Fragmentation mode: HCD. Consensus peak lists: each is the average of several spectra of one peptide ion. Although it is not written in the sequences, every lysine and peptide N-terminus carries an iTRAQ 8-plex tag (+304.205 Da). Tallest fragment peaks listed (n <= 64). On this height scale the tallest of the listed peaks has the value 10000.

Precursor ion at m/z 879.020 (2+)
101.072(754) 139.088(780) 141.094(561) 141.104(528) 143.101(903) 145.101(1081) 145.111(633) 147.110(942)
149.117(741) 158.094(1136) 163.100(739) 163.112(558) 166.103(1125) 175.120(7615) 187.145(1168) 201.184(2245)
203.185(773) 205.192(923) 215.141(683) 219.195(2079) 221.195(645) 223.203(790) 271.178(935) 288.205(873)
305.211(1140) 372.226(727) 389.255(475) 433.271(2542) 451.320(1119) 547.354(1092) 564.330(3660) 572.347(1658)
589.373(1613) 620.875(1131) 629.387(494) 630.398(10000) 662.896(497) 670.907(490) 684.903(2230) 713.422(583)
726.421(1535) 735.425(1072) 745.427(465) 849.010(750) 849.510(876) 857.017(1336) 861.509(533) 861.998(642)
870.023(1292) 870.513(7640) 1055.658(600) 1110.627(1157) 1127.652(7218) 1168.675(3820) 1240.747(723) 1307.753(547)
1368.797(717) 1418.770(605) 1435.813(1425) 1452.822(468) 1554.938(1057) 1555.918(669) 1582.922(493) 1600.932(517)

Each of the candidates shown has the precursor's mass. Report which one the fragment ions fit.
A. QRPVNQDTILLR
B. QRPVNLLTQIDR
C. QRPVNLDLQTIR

C, namely QRPVNLDLQTIR. The matched b and y ions number 8 for A, 7 for B and 17 for C.

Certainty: high, 99%
What each peak is: 101.072 [immonium Q] | 158.094 [y1-NH3] | 175.120 [y1] | 187.145 [internal TI-CO] | 215.141 [internal TI] | 271.178 [y2-NH3] | 288.205 [y2] | 305.211 [tag ion] | 372.226 [y3-NH3] | 389.255 [y3] | 433.271 [b1] | 564.330 [b7^2+] | 572.347 [b2-NH3] | 589.373 [b2] | 620.875 [b8^2+] | 630.398 [y5] | 662.896 [y11^2+] | 684.903 [b9^2+] | 726.421 [b10-H2O^2+] | 735.425 [b10^2+] | 745.427 [y6] | 870.023 [precursor-H2O^2+] | 870.513 [precursor-NH3^2+] | 1110.627 [b7-NH3] | 1127.652 [b7] | 1168.675 [y10] | 1240.747 [b8] | 1307.753 [y11-NH3] | 1368.797 [b9] | 1452.822 [b10-NH3] | 1554.938 [a11] | 1555.918 [a11 M+1] | 1582.922 [b11]